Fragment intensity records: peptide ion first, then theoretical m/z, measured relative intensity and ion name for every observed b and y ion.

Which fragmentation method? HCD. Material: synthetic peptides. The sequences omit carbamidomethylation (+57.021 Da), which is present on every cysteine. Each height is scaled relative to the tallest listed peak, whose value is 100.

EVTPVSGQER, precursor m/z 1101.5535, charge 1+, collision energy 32
175.119(100) <y1> / 330.166(11) <b3> / 489.242(14) <y4> / 772.395(37) <y7> / 798.399(9) <b8> / 873.442(12) <y8> /
972.511(63) <y9>

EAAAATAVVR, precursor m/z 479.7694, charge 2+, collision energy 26
175.119(11) <y1> / 201.087(38) <b2> / 272.124(29) <b3> / 273.174(4) <y5(2+)> / 274.187(14) <y2> / 308.692(5) <y6(2+)> /
343.161(14) <b4> / 344.211(3) <y7(2+)> / 373.256(22) <y3> / 379.730(7) <y8(2+)> / 414.198(5) <b5> / 415.248(1) <y9(2+)> /
444.293(46) <y4> / 515.246(1) <b6> / 545.341(100) <y5> / 586.283(1) <b7> / 616.378(93) <y6> / 685.352(1) <b8> /
687.415(41) <y7> / 758.452(39) <y8> / 829.489(2) <y9>

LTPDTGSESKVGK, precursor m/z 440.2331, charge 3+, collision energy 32
147.113(16) <y1> / 152.105(37) <y3(2+)> / 204.134(51) <y2> / 215.139(71) <b2> / 259.668(23) <y5(2+)> / 303.203(34) <y3> /
367.706(7) <y7(2+)> / 396.217(16) <y8(2+)> / 431.298(15) <y4> / 446.740(34) <y9(2+)> / 504.254(35) <y10(2+)> / 518.330(34) <y5> /
552.780(100) <y11(2+)> / 603.304(7) <y12(2+)> / 647.372(21) <y6> / 734.404(25) <y7> / 791.426(59) <y8> / 892.473(64) <y9> /
1007.500(50) <y10>